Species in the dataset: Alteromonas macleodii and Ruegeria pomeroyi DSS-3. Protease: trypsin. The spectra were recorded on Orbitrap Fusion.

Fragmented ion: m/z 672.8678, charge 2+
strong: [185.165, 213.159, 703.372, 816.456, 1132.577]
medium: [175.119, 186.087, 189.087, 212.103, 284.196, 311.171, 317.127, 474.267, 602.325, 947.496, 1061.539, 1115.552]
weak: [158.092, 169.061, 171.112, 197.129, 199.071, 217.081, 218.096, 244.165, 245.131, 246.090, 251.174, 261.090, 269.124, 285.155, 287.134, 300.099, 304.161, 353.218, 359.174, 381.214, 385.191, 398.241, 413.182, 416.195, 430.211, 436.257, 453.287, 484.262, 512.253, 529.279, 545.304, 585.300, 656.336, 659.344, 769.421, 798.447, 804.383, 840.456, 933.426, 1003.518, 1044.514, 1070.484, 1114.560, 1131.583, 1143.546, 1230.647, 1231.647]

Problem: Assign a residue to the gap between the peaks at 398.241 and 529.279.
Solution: It works out to 131.038, which fits methionine (M) (residue mass 131.040).

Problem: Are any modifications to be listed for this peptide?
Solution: No, none.

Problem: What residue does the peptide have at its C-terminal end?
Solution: Residue: arginine (R).

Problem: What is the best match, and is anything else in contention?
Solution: LVANMLTGAGIER (very strong, 99%)

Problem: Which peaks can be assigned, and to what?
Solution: 175.119 [y1]; 304.161 [y2]; 474.267 [y4]; 545.304 [y5]; 602.325 [y6]; 703.372 [y7]; 816.456 [y8]; 947.496 [y9]; 1061.539 [y10]; 1132.577 [y11]; 1231.647 [y12]; 213.159 [b2]; 284.196 [b3]; 398.241 [b4]; 529.279 [b5]; 158.092 [y1-NH3]; 287.134 [y2-NH3]; 585.300 [y6-NH3]; 798.447 [y8-H2O]; 1044.514 [y10-NH3]; 1114.560 [y11-H2O]; 1115.552 [y11-NH3]; 381.214 [b4-NH3]; 512.253 [b5-NH3]; 185.165 [a2]; 171.112 [internal-VA]; 186.087 [internal-AN]; 218.096 [internal-NM-CO]; 245.131 [internal-ML]; 246.090 [internal-NM]; 285.155 [internal-VAN]; 317.127 [internal-ANM]; 359.174 [internal-NML]; 416.195 [internal-VANM]; 430.211 [internal-ANML]

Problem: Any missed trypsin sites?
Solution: Missed cleavages: none.

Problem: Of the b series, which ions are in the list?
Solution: b2, b3, b4 and b5.

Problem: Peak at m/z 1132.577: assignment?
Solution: What appears at m/z 1132.577 is y11, namely the last 11 residues (ANMLTGAGIER), charge 1+.